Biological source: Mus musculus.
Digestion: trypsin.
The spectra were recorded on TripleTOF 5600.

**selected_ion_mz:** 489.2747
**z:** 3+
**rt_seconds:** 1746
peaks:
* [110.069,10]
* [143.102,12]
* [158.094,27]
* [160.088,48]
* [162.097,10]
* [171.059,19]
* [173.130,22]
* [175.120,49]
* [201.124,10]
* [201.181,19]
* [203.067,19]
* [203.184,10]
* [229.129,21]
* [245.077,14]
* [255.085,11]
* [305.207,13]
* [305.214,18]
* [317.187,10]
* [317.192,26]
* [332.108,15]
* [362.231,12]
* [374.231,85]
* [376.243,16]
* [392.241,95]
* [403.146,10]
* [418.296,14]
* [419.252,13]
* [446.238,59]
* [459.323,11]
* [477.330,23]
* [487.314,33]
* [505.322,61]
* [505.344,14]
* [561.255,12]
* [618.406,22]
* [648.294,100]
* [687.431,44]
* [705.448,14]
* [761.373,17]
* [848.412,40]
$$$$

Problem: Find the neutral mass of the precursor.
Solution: 1464.802 Da, which is the difference m/z − 1.00728 multiplied by 3.

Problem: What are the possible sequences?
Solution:
1) (+304.21)-SILSISDEAAR (99%)

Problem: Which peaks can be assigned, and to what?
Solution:
ion	m/z
y_1	175.120
y_3	317.192
y_4	446.238
y_5	561.255
y_6	648.294
y_7	761.373
y_8	848.412
b_1	392.241
b_2	505.322
b_3	618.406
b_4	705.448
y_1-NH3	158.094
y_2-NH3	229.129
b_2-H2O	487.314
b_4-H2O	687.431
a_2	477.330
internal LS	201.124
internal SD	203.067
internal DE	245.077
internal SDE	332.108
internal SDEA	403.146
intact tag	305.214

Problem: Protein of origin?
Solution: Cysteine--tRNA ligase, cytoplasmic (Cars1, Q9ER72), residues 14 to 24.

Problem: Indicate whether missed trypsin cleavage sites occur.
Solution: Missed sites: 0.

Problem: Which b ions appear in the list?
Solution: b1, b2, b3 and b4.